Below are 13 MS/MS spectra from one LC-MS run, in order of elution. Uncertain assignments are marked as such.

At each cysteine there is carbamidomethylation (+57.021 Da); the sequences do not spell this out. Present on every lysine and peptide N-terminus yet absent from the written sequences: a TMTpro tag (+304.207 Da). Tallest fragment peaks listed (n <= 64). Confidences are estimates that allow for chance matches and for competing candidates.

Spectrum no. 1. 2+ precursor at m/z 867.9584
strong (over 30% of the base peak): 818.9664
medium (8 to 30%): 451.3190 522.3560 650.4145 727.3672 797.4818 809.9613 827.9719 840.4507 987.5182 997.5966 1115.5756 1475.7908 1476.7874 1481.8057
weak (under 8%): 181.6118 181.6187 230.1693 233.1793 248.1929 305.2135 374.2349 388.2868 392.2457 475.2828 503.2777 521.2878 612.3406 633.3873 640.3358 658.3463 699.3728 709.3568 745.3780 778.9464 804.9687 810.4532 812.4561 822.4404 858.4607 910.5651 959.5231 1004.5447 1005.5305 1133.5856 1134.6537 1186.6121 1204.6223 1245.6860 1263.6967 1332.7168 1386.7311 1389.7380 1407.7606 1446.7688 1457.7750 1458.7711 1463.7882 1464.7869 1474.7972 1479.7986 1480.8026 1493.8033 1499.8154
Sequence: S[Phospho]EHSLFQAK (confidence 90%); SEHS[Phospho]LFQAK (confidence 5%)
PTMs: phosphorylation on S1
Chemical formula: C62[13C]14H122N15[15N]4O24P
Protein match: Neuron navigator 1 (NAV1, Q8NEY1)
Observed mass: 1733.902 Da
Explained peaks under the best match: {"y1": 451.3190, "y2": 522.3560, "y3": 650.4145, "y4": 797.4818, "y5": 910.5651, "y6": 997.5966, "y7": 1134.6537, "y8": 1263.6967, "y3-NH3": 633.3873, "y8-H2O": 1245.6860, "b2-H3PO4": 503.2777, "b3-H3PO4": 640.3358, "b4-H3PO4": 727.3672, "b5-H3PO4": 840.4507, "b6-H3PO4": 987.5182, "b7-H3PO4": 1115.5756, "b8-H3PO4": 1186.6121, "precursor-H3PO4 2+": 818.9664, "tag ion": 305.2135}

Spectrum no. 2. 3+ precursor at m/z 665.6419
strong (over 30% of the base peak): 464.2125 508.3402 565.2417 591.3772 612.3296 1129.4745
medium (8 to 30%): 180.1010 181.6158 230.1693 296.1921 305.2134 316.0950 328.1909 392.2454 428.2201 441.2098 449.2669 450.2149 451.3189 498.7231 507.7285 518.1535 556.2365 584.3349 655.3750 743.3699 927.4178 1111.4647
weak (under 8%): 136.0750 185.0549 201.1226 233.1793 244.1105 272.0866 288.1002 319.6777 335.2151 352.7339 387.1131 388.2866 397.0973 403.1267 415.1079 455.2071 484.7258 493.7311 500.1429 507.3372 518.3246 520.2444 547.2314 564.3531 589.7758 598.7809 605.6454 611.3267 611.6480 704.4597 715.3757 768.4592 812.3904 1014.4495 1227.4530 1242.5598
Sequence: SGYMS[Phospho]DSDLM[Oxidation]GK (confidence 98%)
PTMs: phosphorylation on S5 and oxidation on M10
Chemical formula: C68[13C]14H134N15[15N]4O31PS2
Protein match: Neuron navigator 1 (NAV1, Q8NEY1)
Observed mass: 1993.904 Da
Explained peaks: {"y1": 451.3189, "y2": 508.3402, "y3": 655.3750, "y3 2+": 328.1909, "y4": 768.4592, "b1": 392.2454, "b2": 449.2669, "b3": 612.3296, "b4": 743.3699, "b8": 1227.4530, "y3-CH4SO": 591.3772, "y3-CH4SO 2+": 296.1921, "y3-NH3 2+": 319.6777, "y4-CH4SO": 704.4597, "b5-H3PO4": 812.3904, "b6-H3PO4": 927.4178, "b7-H3PO4": 1014.4495, "b8-H3PO4": 1129.4745, "b9-H3PO4": 1242.5598, "a3": 584.3349, "a4": 715.3757, "Y immonium": 136.0750, "tag ion": 305.2134}

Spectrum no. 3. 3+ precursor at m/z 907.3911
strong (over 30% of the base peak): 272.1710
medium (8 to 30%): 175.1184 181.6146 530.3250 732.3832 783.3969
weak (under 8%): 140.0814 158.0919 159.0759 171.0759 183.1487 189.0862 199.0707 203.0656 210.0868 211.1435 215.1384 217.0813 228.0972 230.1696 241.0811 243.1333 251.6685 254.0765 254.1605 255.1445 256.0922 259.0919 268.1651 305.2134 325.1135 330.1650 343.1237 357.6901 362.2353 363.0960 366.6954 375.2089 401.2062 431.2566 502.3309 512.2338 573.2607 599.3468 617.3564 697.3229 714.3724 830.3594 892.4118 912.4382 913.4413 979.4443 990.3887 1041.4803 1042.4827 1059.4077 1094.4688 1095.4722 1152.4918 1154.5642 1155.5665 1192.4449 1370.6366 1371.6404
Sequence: GS[Phospho]VSDCSDGTSELEEPLGEDPR (confidence 99%)
PTMs: phosphorylation on S2
Chemical formula: C100[13C]7H172N27[15N]2O49PS
Protein match: ETS domain-containing transcription factor ERF (ERF, P50548)
Observed mass: 2719.151 Da
Explained peaks: {"y1": 175.1184, "y2": 272.1710, "y5": 573.2607, "y7": 783.3969, "y8": 912.4382, "y9": 1041.4803, "y10": 1154.5642, "y12": 1370.6366, "b1": 362.2353, "b5": 830.3594, "b6": 990.3887, "b8": 1192.4449, "y1-NH3": 158.0919, "y2-H2O": 254.1605, "y2-NH3": 255.1445, "y9-H2O 2+": 512.2338, "b2-H3PO4": 431.2566, "b3-H3PO4": 530.3250, "b4-H3PO4": 617.3564, "b4-H2O": 697.3229, "b5-H3PO4": 732.3832, "b6-H3PO4": 892.4118, "b7-H3PO4": 979.4443, "b7-H2O": 1059.4077, "b8-H3PO4": 1094.4688, "internal GT": 159.0759, "internal TS-H2O": 171.0759, "internal PL-CO": 183.1487, "internal TS": 189.0862, "internal SE-H2O": 199.0707, "internal SD": 203.0656, "internal PL": 211.1435, "internal EL-CO": 215.1384, "internal SE": 217.0813, "internal EE-H2O": 241.0811, "internal EL": 243.1333, "internal EE": 259.0919, "internal PLG": 268.1651, "internal SEL": 330.1650, "internal SDC": 363.0960, "tag ion": 305.2134, "y9 M+1": 1042.4827, "y10 M+1": 1155.5665, "y12 M+1": 1371.6404}

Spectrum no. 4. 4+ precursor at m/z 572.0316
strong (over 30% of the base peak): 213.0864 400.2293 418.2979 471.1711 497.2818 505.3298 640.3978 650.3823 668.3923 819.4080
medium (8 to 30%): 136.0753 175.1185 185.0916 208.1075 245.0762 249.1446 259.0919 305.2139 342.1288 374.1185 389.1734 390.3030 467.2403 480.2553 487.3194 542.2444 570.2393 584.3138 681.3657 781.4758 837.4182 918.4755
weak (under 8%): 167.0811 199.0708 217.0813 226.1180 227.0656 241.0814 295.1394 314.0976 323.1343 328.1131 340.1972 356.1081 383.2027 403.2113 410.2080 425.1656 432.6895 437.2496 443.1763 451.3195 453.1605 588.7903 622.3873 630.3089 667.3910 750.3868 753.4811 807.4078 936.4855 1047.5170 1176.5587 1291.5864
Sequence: ISYIPDEEVSS[Phospho]PSPPQR (confidence 95%); ISYIPDEEVS[Phospho]SPSPPQR (confidence 5%)
PTMs: phosphorylation on S11
Chemical formula: C91[13C]7H155N22[15N]2O36P
Protein match: Insulin-like growth factor 2 mRNA-binding protein 2 (IGF2BP2, Q9Y6M1)
Observed mass: 2284.097 Da
Explained peaks under the best match: {"y1": 175.1185, "y3": 400.2293, "y4": 497.2818, "y4 2+": 249.1446, "y5": 584.3138, "y6": 681.3657, "b1": 418.2979, "b2": 505.3298, "b3": 668.3923, "b4": 781.4758, "y3-NH3": 383.2027, "y4-NH3": 480.2553, "y7-H3PO4": 750.3868, "y8-H3PO4": 837.4182, "y9-H3PO4": 936.4855, "b2-H2O": 487.3194, "b3-H2O": 650.3823, "a1": 390.3030, "a3": 640.3978, "a4": 753.4811, "internal PS-H2O": 167.0811, "internal PS": 185.0916, "internal PD": 213.0864, "internal DE-CO": 217.0813, "internal PQ": 226.1180, "internal DE-H2O": 227.0656, "internal EE-H2O": 241.0814, "internal DE": 245.0762, "internal EE": 259.0919, "internal PDE": 342.1288, "internal DEE-H2O": 356.1081, "internal DEE": 374.1185, "internal PDEE": 471.1711, "internal PDEEV": 570.2393, "Y immonium": 136.0753, "tag ion": 305.2139}

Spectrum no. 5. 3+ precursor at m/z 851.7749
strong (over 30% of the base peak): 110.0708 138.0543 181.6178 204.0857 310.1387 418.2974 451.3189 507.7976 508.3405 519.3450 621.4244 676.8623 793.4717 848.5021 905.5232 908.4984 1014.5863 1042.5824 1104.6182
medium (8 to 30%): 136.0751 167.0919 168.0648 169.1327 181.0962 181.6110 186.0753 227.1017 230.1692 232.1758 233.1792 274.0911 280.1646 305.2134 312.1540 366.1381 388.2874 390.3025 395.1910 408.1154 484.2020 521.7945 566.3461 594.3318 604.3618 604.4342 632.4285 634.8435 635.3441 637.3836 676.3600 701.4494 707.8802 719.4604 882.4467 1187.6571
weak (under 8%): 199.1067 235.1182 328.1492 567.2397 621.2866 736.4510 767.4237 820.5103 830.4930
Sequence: LTLSEGHPET[Phospho]PVDGDLGK (confidence 99%)
PTMs: phosphorylation on T10
Chemical formula: C96[13C]14H180N23[15N]4O39P
Protein match: Protein prune homolog 2 (PRUNE2, Q8WUY3)
Observed mass: 2552.303 Da
Explained peaks: {"y1": 451.3189, "y2": 508.3405, "y3": 621.4244, "y4": 736.4510, "y5": 793.4717, "y6": 908.4984, "y8": 1104.6182, "b1": 418.2974, "b2": 519.3450, "b3": 632.4285, "b4": 719.4604, "b5": 848.5021, "b6": 905.5232, "b7": 1042.5824, "b7 2+": 521.7945, "b9 2+": 634.8435, "y9-H3PO4": 1187.6571, "y9-H3PO4 2+": 594.3318, "b4-H2O": 701.4494, "b5-H2O": 830.4930, "b10-H3PO4 2+": 676.3600, "a1": 390.3025, "a3": 604.4342, "a5": 820.5103, "a7": 1014.5863, "internal PE-CO": 199.1067, "internal PE": 227.1017, "internal HP": 235.1182, "internal PVD": 312.1540, "internal PET[Phospho]": 408.1154, "internal PVDGD": 484.2020, "H immonium": 110.0708, "tag ion": 305.2134, "b9 2+ M+1": 635.3441, "b10-H3PO4 2+ M+1": 676.8623}

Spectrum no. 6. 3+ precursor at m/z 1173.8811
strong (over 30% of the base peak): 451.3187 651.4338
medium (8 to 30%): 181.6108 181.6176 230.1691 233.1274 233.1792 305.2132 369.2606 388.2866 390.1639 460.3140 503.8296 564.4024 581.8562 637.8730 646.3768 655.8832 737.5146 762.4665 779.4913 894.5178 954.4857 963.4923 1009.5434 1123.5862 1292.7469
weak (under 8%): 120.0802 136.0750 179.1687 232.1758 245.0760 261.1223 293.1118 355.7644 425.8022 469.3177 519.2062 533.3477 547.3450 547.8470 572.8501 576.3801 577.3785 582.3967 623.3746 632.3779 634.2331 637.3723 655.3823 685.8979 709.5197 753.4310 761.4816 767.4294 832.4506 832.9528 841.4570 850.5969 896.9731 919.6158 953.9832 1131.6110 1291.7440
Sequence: KLS[Phospho]SSSEPY[Phospho]EEDEFNDDQSIK (confidence 60%); KLSS[Phospho]SSEPY[Phospho]EEDEFNDDQSIK (confidence 30%)
Protein match: SWI/SNF-related matrix-associated actin-dependent regulator of chromatin subfamily A containing DEAD/H box 1 (SMARCAD1, Q9H4L7)
Observed mass: 3518.621 Da
Explained peaks under the best match: {"y1": 451.3187, "y2": 564.4024, "y3": 651.4338, "y4": 779.4913, "y5": 894.5178, "y6": 1009.5434, "y7": 1123.5862, "b1": 737.5146, "b1 2+": 369.2606, "b2": 850.5969, "b2 2+": 425.8022, "y4-H2O": 761.4816, "y4-NH3": 762.4665, "b3-H3PO4": 919.6158, "b3-H3PO4 2+": 460.3140, "b4-H3PO4 2+": 503.8296, "b5-H3PO4 2+": 547.3450, "b7-H3PO4 2+": 655.3823, "a1": 709.5197, "internal ED": 245.0760, "F immonium": 120.0802, "Y immonium": 136.0750, "tag ion": 305.2132, "b5-H3PO4 2+ M+1": 547.8470}

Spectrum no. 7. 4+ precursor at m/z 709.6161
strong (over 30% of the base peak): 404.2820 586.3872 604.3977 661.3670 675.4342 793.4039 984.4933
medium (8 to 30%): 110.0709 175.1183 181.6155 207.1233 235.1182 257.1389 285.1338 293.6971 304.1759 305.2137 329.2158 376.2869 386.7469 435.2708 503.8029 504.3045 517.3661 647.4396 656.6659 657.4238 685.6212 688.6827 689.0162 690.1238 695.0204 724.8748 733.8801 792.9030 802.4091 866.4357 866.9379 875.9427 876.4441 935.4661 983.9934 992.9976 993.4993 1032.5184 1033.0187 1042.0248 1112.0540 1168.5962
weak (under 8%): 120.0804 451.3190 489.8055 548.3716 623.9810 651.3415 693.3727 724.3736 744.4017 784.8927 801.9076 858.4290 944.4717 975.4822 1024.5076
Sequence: VLSAPPHFHFGQTNRT[Phospho]PEFLR (confidence 95%)
PTMs: phosphorylation on T16
Chemical formula: C121[13C]7H193N34[15N]2O35P
Protein match: Elongation factor 1-gamma (EEF1G, P26641)
Observed mass: 2834.435 Da
Explained peaks: {"y1": 175.1183, "y3": 435.2708, "y5": 661.3670, "b1": 404.2820, "b2": 517.3661, "b3": 604.3977, "b4": 675.4342, "b7 2+": 503.8029, "y6-H3PO4": 744.4017, "y12-H3PO4 2+": 724.3736, "y13-H3PO4 2+": 792.9030, "y14-H3PO4 2+": 866.4357, "b3-H2O": 586.3872, "b4-H2O": 657.4238, "a1": 376.2869, "a4": 647.4396, "internal PH-CO": 207.1233, "internal PH": 235.1182, "internal HF-CO": 257.1389, "internal HF": 285.1338, "H immonium": 110.0709, "F immonium": 120.0804, "tag ion": 305.2137, "b7 2+ M+1": 504.3045}

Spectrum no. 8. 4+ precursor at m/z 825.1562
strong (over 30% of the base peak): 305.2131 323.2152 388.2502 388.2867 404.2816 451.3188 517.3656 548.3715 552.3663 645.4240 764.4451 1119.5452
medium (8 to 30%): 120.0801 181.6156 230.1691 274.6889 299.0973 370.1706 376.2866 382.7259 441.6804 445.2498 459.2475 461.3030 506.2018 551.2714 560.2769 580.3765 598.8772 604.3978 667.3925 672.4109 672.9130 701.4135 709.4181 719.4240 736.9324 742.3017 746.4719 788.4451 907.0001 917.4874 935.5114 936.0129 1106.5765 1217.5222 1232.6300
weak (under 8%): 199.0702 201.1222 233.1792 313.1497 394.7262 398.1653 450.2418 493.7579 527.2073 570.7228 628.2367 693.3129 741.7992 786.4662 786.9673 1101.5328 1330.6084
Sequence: VISDS[Phospho]ESDIGGS[Phospho]DVEFKPDTK (confidence 99%)
PTMs: phosphorylation on S5 and phosphorylation on S12
Chemical formula: C118[13C]21H226N26[15N]6O54P2
Protein match: DNA mismatch repair protein Msh6 (MSH6, P52701)
Observed mass: 3296.596 Da
Explained peaks: {"y1": 451.3188, "y2": 552.3663, "y3": 667.3925, "y4": 764.4451, "y4 2+": 382.7259, "y5 2+": 598.8772, "y6 2+": 672.4109, "y7 2+": 736.9324, "y8 2+": 786.4662, "b1": 404.2816, "b2": 517.3656, "b3": 604.3978, "b4": 719.4240, "b8": 1217.5222, "b9": 1330.6084, "y11-H3PO4 2+": 907.0001, "y12-H3PO4 2+": 935.5114, "b4-H2O": 701.4135, "b5-H3PO4": 788.4451, "b6-H3PO4": 917.4874, "b8-H3PO4": 1119.5452, "b9-H3PO4": 1232.6300, "a1": 376.2866, "internal IS": 201.1222, "internal FK": 580.3765, "internal EFK": 709.4181, "F immonium": 120.0801, "tag ion": 305.2131, "y6 2+ M+1": 672.9130, "y8 2+ M+1": 786.9673, "y12-H3PO4 2+ M+1": 936.0129}

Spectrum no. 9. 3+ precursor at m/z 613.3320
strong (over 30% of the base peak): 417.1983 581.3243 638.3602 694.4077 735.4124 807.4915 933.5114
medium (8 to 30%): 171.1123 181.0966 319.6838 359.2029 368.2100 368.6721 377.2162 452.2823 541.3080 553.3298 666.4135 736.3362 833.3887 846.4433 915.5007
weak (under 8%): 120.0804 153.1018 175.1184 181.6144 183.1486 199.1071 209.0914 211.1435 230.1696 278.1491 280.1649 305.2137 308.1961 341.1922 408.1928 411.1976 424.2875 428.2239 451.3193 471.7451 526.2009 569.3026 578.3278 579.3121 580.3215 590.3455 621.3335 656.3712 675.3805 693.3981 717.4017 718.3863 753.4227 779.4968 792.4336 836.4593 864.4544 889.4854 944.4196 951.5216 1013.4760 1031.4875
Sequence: FELLPTPPLS[Phospho]PSR (confidence 98%)
PTMs: phosphorylation on S10
Chemical formula: C76[13C]7H134N17[15N]2O25P
Observed mass: 1836.974 Da
Explained peaks: {"y1": 175.1184, "y3": 359.2029, "y4": 526.2009, "y6": 736.3362, "y6 2+": 368.6721, "y7": 833.3887, "y7 2+": 417.1983, "y9": 1031.4875, "b1": 452.2823, "b2": 581.3243, "b3": 694.4077, "b4": 807.4915, "y3-H2O": 341.1922, "y4-H3PO4": 428.2239, "y5-H3PO4": 541.3080, "y6-H3PO4": 638.3602, "y6-H3PO4 2+": 319.6838, "y7-H3PO4": 735.4124, "y7-H3PO4 2+": 368.2100, "y7-H2O 2+": 408.1928, "y8-H3PO4": 836.4593, "y9-H3PO4": 933.5114, "y9-H2O": 1013.4760, "a1": 424.2875, "a2": 553.3298, "a3": 666.4135, "a4": 779.4968, "internal PT-CO": 171.1123, "internal PT-H2O": 181.0966, "internal LP-CO": 183.1486, "internal PT": 199.1071, "internal LP": 211.1435, "internal PPL": 308.1961, "F immonium": 120.0804, "tag ion": 305.2137}

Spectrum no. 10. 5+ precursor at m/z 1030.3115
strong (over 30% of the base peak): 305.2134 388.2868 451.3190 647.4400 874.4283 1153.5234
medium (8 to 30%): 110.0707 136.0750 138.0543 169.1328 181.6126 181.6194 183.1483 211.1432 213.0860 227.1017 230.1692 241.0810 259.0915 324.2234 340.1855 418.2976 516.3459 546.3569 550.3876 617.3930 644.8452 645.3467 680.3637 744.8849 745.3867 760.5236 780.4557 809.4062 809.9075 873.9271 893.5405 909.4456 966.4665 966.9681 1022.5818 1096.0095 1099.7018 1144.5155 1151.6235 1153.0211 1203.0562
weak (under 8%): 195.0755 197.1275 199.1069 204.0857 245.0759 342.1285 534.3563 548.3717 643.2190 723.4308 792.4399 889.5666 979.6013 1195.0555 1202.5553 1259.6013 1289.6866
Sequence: LQAYLEEHAEEEANEEDVLGDET[Phospho]EEEETKPIELPVK (confidence 50%); LQAYLEEHAEEEANEEDVLGDETEEEET[Phospho]KPIELPVK (confidence 50%)
Protein match: SAP domain-containing ribonucleoprotein (SARNP, P82979)
Observed mass: 5146.521 Da
Explained peaks under the best match: {"y1": 451.3190, "y2": 550.3876, "y3": 647.4400, "y3 2+": 324.2234, "y4": 760.5236, "y5": 889.5666, "y7": 1099.7018, "b1": 418.2976, "b2": 546.3569, "b3": 617.3930, "b4": 780.4557, "b5": 893.5405, "b6": 1022.5818, "b7": 1151.6235, "b8 2+": 644.8452, "b9 2+": 680.3637, "b10 2+": 744.8849, "b11 2+": 809.4062, "b12 2+": 873.9271, "b13 2+": 909.4456, "b14 2+": 966.4665, "b17 2+": 1153.0211, "b18 2+": 1202.5553, "b17-NH3 2+": 1144.5155, "internal PV-CO": 169.1328, "internal PI-CO": 183.1483, "internal PV": 197.1275, "internal PI": 211.1432, "internal EE-H2O": 241.0810, "internal ED": 245.0759, "internal EE": 259.0915, "internal PIE": 340.1855, "internal TK-H2O": 516.3459, "internal TK": 534.3563, "internal EETK": 792.4399, "H immonium": 110.0707, "Y immonium": 136.0750, "tag ion": 305.2134, "b8 2+ M+1": 645.3467, "b10 2+ M+1": 745.3867, "b11 2+ M+1": 809.9075, "b12 2+ M+1": 874.4283, "b14 2+ M+1": 966.9681, "b17 2+ M+1": 1153.5234}

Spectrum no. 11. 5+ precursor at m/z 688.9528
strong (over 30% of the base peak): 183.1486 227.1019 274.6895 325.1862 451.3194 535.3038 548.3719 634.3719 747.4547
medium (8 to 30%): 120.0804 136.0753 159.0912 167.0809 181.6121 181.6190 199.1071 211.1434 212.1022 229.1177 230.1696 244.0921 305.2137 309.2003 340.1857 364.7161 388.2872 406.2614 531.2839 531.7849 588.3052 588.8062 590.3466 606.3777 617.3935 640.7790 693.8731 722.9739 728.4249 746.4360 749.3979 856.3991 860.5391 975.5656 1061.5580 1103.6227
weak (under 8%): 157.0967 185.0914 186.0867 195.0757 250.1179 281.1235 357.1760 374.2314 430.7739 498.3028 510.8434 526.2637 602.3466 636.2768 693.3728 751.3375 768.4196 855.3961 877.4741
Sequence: TEVLLDQPEIWGSGQPINPSMES[Phospho]PK (confidence 99%)
PTMs: phosphorylation on S23
Chemical formula: C137[13C]14H241N32[15N]4O50PS
Protein match: SH3-containing GRB2-like protein 3-interacting protein 1 (SGIP1, Q9BQI5)
Observed mass: 3439.728 Da
Explained peaks: {"y1": 451.3194, "y2": 548.3719, "y2 2+": 274.6895, "b1": 406.2614, "b2": 535.3038, "b3": 634.3719, "b4": 747.4547, "b5": 860.5391, "b6": 975.5656, "b7": 1103.6227, "y3-H3PO4": 617.3935, "y3-H3PO4 2+": 309.2003, "y4-H3PO4": 746.4360, "y5-H3PO4": 877.4741, "y7-H3PO4": 1061.5580, "y7-H3PO4 2+": 531.2839, "y8-H3PO4 2+": 588.3052, "y10-H3PO4 2+": 693.3728, "a3": 606.3777, "internal PS-CO": 157.0967, "internal PS-H2O": 167.0809, "internal PI-CO": 183.1486, "internal PS": 185.0914, "internal GQ": 186.0867, "internal PE-CO": 199.1071, "internal PI": 211.1434, "internal NP": 212.1022, "internal PE": 227.1019, "internal EV": 229.1177, "internal DQ": 244.0921, "internal PIN": 325.1862, "internal PEI": 340.1857, "internal LDQ": 357.1760, "internal PEIW": 526.2637, "W immonium": 159.0912, "tag ion": 305.2137, "y7-H3PO4 2+ M+1": 531.7849, "y8-H3PO4 2+ M+1": 588.8062, "y10-H3PO4 2+ M+1": 693.8731}

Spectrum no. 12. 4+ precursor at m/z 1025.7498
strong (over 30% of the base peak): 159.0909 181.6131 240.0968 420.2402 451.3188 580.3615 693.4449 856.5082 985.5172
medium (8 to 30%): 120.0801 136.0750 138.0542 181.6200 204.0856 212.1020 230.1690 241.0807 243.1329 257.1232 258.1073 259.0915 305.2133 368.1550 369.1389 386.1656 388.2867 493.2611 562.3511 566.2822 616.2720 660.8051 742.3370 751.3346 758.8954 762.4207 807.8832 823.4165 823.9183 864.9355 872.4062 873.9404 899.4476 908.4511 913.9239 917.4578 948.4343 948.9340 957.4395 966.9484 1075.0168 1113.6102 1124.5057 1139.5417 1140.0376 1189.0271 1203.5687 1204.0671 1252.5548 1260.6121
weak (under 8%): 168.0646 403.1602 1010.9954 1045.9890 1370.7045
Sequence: DWRPGS[Phospho]PGTYLETSWEEQLLEQQEYLEK (confidence 98%)
PTMs: phosphorylation on S6
Chemical formula: C169[13C]14H274N39[15N]4O61P
Protein match: Dixin (DIXDC1, Q155Q3)
Observed mass: 4098.970 Da
Explained peaks: {"y1": 451.3188, "y2": 580.3615, "y3": 693.4449, "y4": 856.5082, "y6": 1113.6102, "y8": 1370.7045, "b1": 420.2402, "b3": 762.4207, "b10 2+": 751.3346, "b11 2+": 807.8832, "b12 2+": 872.4062, "b18 2+": 1252.5548, "y2-H2O": 562.3511, "b6-H3PO4": 985.5172, "b6-H3PO4 2+": 493.2611, "b9-H2O 2+": 660.8051, "b10-H2O 2+": 742.3370, "b11-H3PO4 2+": 758.8954, "b12-H3PO4 2+": 823.4165, "b13-H3PO4 2+": 873.9404, "b13-H2O 2+": 913.9239, "b14-H3PO4 2+": 917.4578, "b14-H2O 2+": 957.4395, "b16-H3PO4 2+": 1075.0168, "b17-H3PO4 2+": 1139.5417, "b18-H3PO4 2+": 1203.5687, "internal EQ-H2O": 240.0968, "internal EE-H2O": 241.0807, "internal LE": 243.1329, "internal QQ": 257.1232, "internal EQ": 258.1073, "internal EE": 259.0915, "internal EQQ-H2O": 368.1550, "internal EQQ": 386.1656, "internal SWE": 403.1602, "Y immonium": 136.0750, "W immonium": 159.0909, "tag ion": 305.2133, "b12-H3PO4 2+ M+1": 823.9183, "b17-H3PO4 2+ M+1": 1140.0376, "b18-H3PO4 2+ M+1": 1204.0671}

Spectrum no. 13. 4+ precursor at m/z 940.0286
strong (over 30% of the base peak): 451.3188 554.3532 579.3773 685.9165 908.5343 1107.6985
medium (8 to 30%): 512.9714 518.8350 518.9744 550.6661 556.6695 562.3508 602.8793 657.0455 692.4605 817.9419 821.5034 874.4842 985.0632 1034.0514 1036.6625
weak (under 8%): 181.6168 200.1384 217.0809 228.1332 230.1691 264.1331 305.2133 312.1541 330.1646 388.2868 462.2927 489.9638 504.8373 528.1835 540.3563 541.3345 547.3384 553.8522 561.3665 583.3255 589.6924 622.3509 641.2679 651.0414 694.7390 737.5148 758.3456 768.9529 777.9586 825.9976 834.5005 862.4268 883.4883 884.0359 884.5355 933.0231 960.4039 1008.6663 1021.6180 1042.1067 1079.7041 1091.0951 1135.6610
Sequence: KEGLAPPS[Phospho]PSLVSDLLSELNISEIQK (confidence 98%)
PTMs: phosphorylation on S8
Chemical formula: C146[13C]21H282N33[15N]6O54P
Protein match: Protein bicaudal D homolog 2 (BICD2, Q8TD16)
Observed mass: 3756.085 Da
Explained peaks: {"y1": 451.3188, "y2": 579.3773, "y3": 692.4605, "y4": 821.5034, "y5": 908.5343, "y6": 1021.6180, "y7": 1135.6610, "b1": 737.5148, "b3 2+": 462.2927, "b4": 1036.6625, "b4 2+": 518.8350, "b5": 1107.6985, "b5 2+": 554.3532, "b6 2+": 602.8793, "b11 2+": 883.4883, "b12 2+": 933.0231, "b14 2+": 1034.0514, "y2-H2O": 561.3665, "y2-NH3": 562.3508, "b8-H3PO4 2+": 685.9165, "b10-H3PO4 2+": 777.9586, "b10-H2O 2+": 817.9419, "b11-H3PO4 2+": 834.5005, "b11-H2O 2+": 874.4842, "b12-H3PO4 2+": 884.0359, "b14-H3PO4 2+": 985.0632, "a4": 1008.6663, "a5": 1079.7041, "internal LN-CO": 200.1384, "internal SE": 217.0809, "internal LN": 228.1332, "internal LSE-H2O": 312.1541, "internal LSE": 330.1646, "tag ion": 305.2133, "b12-H3PO4 2+ M+1": 884.5355}

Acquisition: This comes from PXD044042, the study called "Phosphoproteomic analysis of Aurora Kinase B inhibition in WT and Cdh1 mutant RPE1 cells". Species: Homo sapiens. Protein digestion was performed with trypsin. Fragmentation was carried out by HCD, with Orbitrap Eclipse as the instrument.